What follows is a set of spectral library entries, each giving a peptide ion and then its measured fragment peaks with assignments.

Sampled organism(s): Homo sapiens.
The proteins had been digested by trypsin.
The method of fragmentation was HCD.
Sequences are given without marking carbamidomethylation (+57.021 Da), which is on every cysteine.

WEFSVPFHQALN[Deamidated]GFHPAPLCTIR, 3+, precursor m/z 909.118
(110.072, 59) (imm. H)
(120.081, 22) (imm. F)
(129.102, 8)
(130.065, 13)
(136.076, 7)
(141.102, 6)
(147.113, 5)
(159.092, 31) (imm. W)
(169.135, 10) (int VP-28)
(170.060, 6)
(175.120, 17) (y1)
(197.129, 5) (int VP)
(216.102, 17)
(225.102, 6)
(240.135, 6)
(245.096, 8)
(266.124, 11) (int HQ)
(271.108, 6)
(285.135, 6) (int FH)
(288.136, 22) (a2)
(299.103, 13)
(306.145, 6)
(311.174, 6)
(316.130, 43) (b2)
(346.140, 6)
(380.210, 6) (y6(2+))
(382.187, 14) (int PFH)
(399.213, 5)
(441.184, 5)
(448.256, 6)
(458.240, 8)
(463.197, 9) (b3)
(476.253, 8)
(510.247, 10) (int PFHQ)
(515.194, 5)
(532.218, 11) (b4-18)
(549.282, 7) (y4)
(557.309, 7)
(565.271, 5)
(575.316, 5)
(581.283, 14) (int PFHQA)
(685.424, 22)
(694.369, 9) (int PFHQAL)
(759.419, 35) (y6)
(809.392, 9)
(830.458, 9) (y7)
(883.530, 12)
(884.531, 12)
(917.470, 7)
(927.509, 100) (y8)
(1013.478, 6)
(1039.032, 8) (y18(2+))
(1039.529, 11) (y18(2+) isotope)
(1063.620, 14)
(1064.608, 28)
(1127.615, 12)
(1128.620, 20)
(1150.540, 6)
(1180.606, 7)
(1181.595, 7)
(1268.657, 26) (y11)
(1383.688, 18) (y12)
(1497.762, 5)
(1567.805, 6) (y14)
Posterior probability: 0.99

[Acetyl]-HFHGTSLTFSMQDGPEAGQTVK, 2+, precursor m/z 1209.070
(110.072, 5) (imm. H)
(147.114, 4) (y1)
(152.083, 4) (a1)
(180.077, 26) (b1)
(285.134, 5) (int FH)
(327.147, 29) (b2)
(347.229, 15) (y3)
(436.212, 19) (a3)
(464.205, 24) (b3)
(475.290, 4) (y4)
(511.504, 3)
(521.227, 12) (b4)
(532.312, 29) (y5)
(603.347, 34) (y6)
(604.262, 10) (b5-18)
(622.277, 12) (b5)
(691.294, 14) (b6-18)
(709.310, 5) (b6)
(804.383, 16) (b7-18)
(806.988, 14)
(817.978, 10)
(818.463, 4)
(822.392, 18) (b7)
(828.954, 4)
(829.451, 17) (y8)
(836.947, 10)
(886.467, 100) (y9)
(898.887, 3) (b16-18(2+))
(905.438, 16) (b8-18)
(908.400, 4)
(923.442, 4) (b8)
(943.426, 6) (b17(2+))
(1001.493, 14) (y10)
(1036.980, 4) (y20-18(2+))
(1046.002, 24) (y20(2+))
(1052.496, 14) (b9-18)
(1070.515, 6) (b9)
(1077.479, 13) (b20-18(2+))
(1110.534, 6) (y21-18(2+))
(1119.531, 28) (y21(2+))
(1126.978, 4)
(1127.511, 4) (b21-17(2+))
(1129.546, 12) (y11)
(1139.524, 6) (b10-18)
(1187.056, 4)
(1191.554, 4)
(1199.583, 5)
(1200.061, 88) (precursor-18(2+))
(1260.571, 18) (y12)
(1347.617, 20) (y13)
(1352.563, 3)
(1416.638, 13) (b12)
(1494.701, 11) (y14)
(1513.663, 6) (b13-18)
(1514.628, 4) (b13-17)
(1531.669, 55) (b13)
(1588.701, 6) (b14)
(1595.762, 23) (y15)
(1708.795, 6)
(1795.834, 11) (y17)
(1796.873, 6)
(1814.788, 4) (b16)
(1896.940, 10)
(1953.918, 25) (y19)
Posterior probability: 0.99